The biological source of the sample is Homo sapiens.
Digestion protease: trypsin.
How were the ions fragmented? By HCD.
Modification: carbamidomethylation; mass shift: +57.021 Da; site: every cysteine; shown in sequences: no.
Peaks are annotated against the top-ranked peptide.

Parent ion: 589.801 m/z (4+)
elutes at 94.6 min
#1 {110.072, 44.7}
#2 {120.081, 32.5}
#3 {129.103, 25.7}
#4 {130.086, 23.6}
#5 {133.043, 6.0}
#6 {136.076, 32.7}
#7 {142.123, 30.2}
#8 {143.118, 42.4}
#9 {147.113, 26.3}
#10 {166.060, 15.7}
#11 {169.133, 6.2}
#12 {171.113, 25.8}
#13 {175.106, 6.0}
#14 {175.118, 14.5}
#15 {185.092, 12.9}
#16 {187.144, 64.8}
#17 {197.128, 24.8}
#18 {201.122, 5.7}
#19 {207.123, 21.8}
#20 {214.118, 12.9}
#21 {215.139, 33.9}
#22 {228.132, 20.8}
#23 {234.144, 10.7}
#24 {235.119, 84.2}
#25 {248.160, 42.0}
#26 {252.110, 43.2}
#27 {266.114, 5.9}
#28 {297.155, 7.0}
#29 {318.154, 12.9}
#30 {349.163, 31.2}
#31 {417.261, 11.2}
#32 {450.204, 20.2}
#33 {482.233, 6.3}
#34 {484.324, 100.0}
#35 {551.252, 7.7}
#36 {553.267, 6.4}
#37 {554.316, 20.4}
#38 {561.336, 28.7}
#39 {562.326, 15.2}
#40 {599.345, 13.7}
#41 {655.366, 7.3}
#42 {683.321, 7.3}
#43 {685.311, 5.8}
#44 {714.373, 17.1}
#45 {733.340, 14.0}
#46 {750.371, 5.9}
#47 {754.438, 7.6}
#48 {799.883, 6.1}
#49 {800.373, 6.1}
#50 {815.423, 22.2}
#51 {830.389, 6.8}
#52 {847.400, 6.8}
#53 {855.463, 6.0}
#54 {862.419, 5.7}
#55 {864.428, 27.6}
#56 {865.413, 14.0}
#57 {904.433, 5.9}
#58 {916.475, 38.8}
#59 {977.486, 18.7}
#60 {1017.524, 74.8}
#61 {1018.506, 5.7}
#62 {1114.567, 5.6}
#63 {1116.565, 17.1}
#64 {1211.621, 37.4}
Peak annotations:
1017.524,b10+
187.144,a2+
110.072,imm(H)
248.160,y2+
1211.621,y11+
215.139,b2+
349.163,int PHN
864.428,y8+
147.113,y1+
129.103,y1-H2O+
197.128,b2-H2O+
130.086,y1-NH3+
562.326,y5+
297.155,int PAQ
847.400,y8-NH3+
482.233,int PAQGQ
750.371,y7+
1114.567,y10+
Possible sequences:
1. ITTPHNPAQGQPHLNGMSNITK: 90%
PTMs: none
Elemental formula: C100H162N32O32S
Share of listed intensity explained: 37%
Bonds covered: 9 of 21
Observed mass: 2355.175 Da